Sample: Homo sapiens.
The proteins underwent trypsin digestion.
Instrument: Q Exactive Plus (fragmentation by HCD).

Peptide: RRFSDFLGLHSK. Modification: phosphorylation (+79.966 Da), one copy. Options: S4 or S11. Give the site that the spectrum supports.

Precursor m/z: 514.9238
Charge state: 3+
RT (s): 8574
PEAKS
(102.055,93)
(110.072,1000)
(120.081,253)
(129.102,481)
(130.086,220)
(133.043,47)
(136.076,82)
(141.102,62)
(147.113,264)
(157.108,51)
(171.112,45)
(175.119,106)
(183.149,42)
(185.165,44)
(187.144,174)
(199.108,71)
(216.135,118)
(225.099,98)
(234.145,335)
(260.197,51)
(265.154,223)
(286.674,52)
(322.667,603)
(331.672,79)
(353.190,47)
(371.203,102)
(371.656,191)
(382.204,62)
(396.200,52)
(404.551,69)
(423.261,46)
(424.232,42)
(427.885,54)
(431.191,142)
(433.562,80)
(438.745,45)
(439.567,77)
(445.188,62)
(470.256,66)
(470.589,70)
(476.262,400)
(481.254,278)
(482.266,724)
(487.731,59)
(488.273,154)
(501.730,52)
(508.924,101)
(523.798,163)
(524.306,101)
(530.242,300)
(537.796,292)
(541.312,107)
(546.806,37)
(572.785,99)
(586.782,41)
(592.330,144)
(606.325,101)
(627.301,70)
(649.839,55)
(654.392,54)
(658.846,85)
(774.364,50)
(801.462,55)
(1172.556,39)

Site: S4. Peptide: RRFS[Phospho]DFLGLHSK. It is S4, and not S11, that fits y2 at 234.145, b5++ at 371.656 and b8++ at 530.242.

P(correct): 99%
Explained peaks:
147.113 → y1
234.145 → y2
371.203 → y3
541.312 → y5
654.392 → y6
801.462 → y7
157.108 → b2++
371.656 → b5++
445.188 → b6++
501.730 → b7++
530.242 → b8++
1172.556 → b9
586.782 → b9++
129.102 → y1-H2O
130.086 → y1-NH3
216.135 → y2-H2O
353.190 → y3-H2O
265.154 → b4-H3PO4++
322.667 → b5-H3PO4++
396.200 → b6-H3PO4++
481.254 → b8-H3PO4++
537.796 → b9-H3PO4++
606.325 → b10-H3PO4++
649.839 → b11-H3PO4++
482.266 → p-H3PO4+++
508.924 → p-H2O+++
171.112 → internal-LG
225.099 → internal-HS
110.072 → imm(H)
120.081 → imm(F)